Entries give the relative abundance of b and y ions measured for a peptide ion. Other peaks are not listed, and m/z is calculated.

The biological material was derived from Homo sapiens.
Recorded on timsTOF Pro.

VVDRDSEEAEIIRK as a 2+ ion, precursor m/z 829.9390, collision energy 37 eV
314.171	89	b3+
529.382	89	y4+
658.425	39	y5+
729.462	38	y6+
801.374	36	b7+
858.504	100	y7+
1001.453	39	b9+
1074.579	79	y9+
1130.496	41	b10+
1189.606	23	y10+

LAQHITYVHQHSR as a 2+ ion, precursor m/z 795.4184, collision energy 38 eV
262.151	48	y2+
313.187	18	b3+
399.210	36	y3+
450.246	100	b4+
527.268	27	y4+
563.330	80	b5+
664.327	34	y5+
664.378	47	b6+
763.396	28	y6+
827.441	43	b7+
926.459	33	y7+
926.509	29	b8+
1027.507	61	y8+
1140.591	27	y9+
1191.627	6	b10+

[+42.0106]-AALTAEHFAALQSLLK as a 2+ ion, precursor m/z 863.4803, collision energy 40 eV
260.197	49	y2+
298.176	50	b3+
373.281	30	y3+
399.224	90	b4+
460.313	67	y4+
470.261	64	b5+
588.372	97	y5+
599.304	11	b6+
701.456	44	y6+
736.362	100	b7+
772.493	47	y7+
843.530	32	y8+
883.431	50	b8+
954.468	65	b9+
990.598	63	y9+
1025.505	48	b10+
1127.657	78	y10+
1138.589	28	b11+
1256.700	31	y11+
1266.648	46	b12+
1327.737	9	y12+
1353.680	10	b13+
1428.785	34	y13+

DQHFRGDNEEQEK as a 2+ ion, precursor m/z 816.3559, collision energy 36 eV
276.155	78	y2+
404.214	100	y3+
533.257	70	y4+
776.342	43	y6+
856.370	65	b7+
1228.498	37	b10+

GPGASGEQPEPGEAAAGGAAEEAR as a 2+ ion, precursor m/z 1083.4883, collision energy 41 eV
212.103	36	b3+
283.140	67	b4+
375.199	84	y3+
427.194	100	b6+
504.241	15	y4+
556.236	58	b7+
575.278	48	y5+
646.315	37	y6+
684.295	90	b8+
760.358	49	y8+
902.433	60	y10+
910.390	42	b10+
973.470	16	y11+
1007.443	51	b11+
1256.587	63	y14+
1482.682	82	y16+

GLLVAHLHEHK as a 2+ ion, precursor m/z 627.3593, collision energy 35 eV
284.172	36	y2+
550.273	35	y4+
591.361	27	b6+
704.445	63	b7+
800.416	14	y6+
871.453	100	y7+
970.522	42	y8+

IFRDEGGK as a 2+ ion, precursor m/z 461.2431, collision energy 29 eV
261.156	52	y3+
261.160	66	b2+
390.198	85	y4+
417.261	34	b3+
505.225	62	y5+
532.288	71	b4+
661.326	55	y6+
661.330	83	b5+
718.352	94	b6+
775.373	100	b7+
808.395	83	y7+

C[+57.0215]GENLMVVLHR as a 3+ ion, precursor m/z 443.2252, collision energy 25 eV
312.178	81	y2+
425.262	73	y3+
461.145	61	b4+
524.330	61	y4+
574.229	69	b5+
623.399	100	y5+
705.269	12	b6+
754.439	46	y6+

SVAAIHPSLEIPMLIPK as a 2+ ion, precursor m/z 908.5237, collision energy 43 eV
244.166	80	y2+
258.145	100	b3+
329.182	71	b4+
357.250	50	y3+
442.266	54	b5+
470.334	73	y4+
579.325	72	b6+
698.427	28	y6+
763.410	42	b8+
876.494	38	b9+
1005.536	20	b10+
1118.620	9	b11+
1140.670	27	y10+
1237.722	18	y11+
1346.714	34	b13+
1374.781	7	y12+
1459.798	20	b14+
1572.882	8	b15+

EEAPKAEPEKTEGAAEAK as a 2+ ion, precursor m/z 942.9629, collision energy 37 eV
347.193	20	y3+
555.277	100	b5+
626.314	43	b6+
675.331	18	y7+
755.357	64	b7+
776.378	18	y8+
1130.569	20	y11+
1339.638	43	b12+

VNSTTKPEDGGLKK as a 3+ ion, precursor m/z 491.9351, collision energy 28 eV
275.208	54	y2+
301.151	58	b3+
364.701	74	b7++
422.232	41	y8++
429.222	32	b8++
445.313	55	y4+
486.280	27	y9++
502.335	54	y5+
536.803	83	y10++
587.327	44	y11++
600.299	38	b12++
617.362	61	y6+
630.843	68	y12++
631.341	38	b6+
664.346	13	b13++
687.865	54	y13++
746.404	12	y7+
843.457	100	y8+
971.552	65	y9+
1072.600	11	y10+
1173.647	35	y11+
1199.590	44	b12+

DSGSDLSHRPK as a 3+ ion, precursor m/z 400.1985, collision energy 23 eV
312.682	75	y5++
347.120	100	b4+
369.224	68	y6++
400.267	83	y3+
426.738	58	y7++
470.254	37	y8++
498.765	57	y9++
537.326	25	y4+
542.281	58	y10++
624.358	80	y5+
737.442	26	y6+
852.469	24	y7+

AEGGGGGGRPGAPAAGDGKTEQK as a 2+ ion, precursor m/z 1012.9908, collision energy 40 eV
505.262	86	y4+
690.378	95	y6+
699.317	100	b9+
1004.501	66	y10+
1335.604	64	b17+